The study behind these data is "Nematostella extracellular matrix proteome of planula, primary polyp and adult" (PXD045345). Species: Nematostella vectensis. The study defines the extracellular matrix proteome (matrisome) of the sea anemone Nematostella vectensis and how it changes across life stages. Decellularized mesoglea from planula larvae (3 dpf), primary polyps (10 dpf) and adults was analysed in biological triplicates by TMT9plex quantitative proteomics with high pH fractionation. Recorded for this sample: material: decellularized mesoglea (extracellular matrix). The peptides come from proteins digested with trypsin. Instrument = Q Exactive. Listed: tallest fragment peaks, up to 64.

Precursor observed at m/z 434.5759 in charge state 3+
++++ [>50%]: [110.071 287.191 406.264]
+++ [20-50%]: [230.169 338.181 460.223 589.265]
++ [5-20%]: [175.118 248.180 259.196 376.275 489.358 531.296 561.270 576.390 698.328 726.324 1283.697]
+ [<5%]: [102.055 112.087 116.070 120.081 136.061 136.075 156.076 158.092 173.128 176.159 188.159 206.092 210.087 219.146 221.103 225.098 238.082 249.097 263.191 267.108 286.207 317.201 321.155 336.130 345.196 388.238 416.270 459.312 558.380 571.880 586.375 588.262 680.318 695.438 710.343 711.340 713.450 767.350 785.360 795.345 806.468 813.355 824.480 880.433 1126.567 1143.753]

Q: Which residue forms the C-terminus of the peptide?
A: The residue is lysine (K).

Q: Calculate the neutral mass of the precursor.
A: 1300.706 Da. Working: subtract the proton mass 1.00728 from the m/z, then multiply by 3.

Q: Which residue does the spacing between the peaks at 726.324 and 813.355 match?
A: The gap amounts to 87.031; the matching residue is serine (S) at residue mass 87.032.

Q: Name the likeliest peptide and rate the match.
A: [TMT6plex]-DDEHSLK[TMT6plex]
Posterior probability: 99%
Runners-up: -

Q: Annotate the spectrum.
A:
  376.275 y1 +K[TMT6plex]
  489.358 y2 +L
  576.390 y3 +S
  713.450 y4 +H
  345.196 b1 +[TMT6plex]-D
  460.223 b2 +D
  589.265 b3 +E
  726.324 b4 +H
  813.355 b5 +S
  558.380 y3-H2O
  695.438 y4-H2O
  824.480 y5-H2O
  795.345 b5-H2O
  317.201 a1
  561.270 a3
  698.328 a4
  785.360 a5
  338.181 HSL internal
  102.055 immonium E
  110.071 immonium H
  230.169 whole tag

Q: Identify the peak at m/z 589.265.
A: It is b3 at m/z 589.265: the first 3 residues (DDE), charge 1+.

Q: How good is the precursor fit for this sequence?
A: The calculated m/z is 434.5749, so the error is +2.3 ppm.

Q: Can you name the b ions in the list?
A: b1, b2, b3, b4 and b5.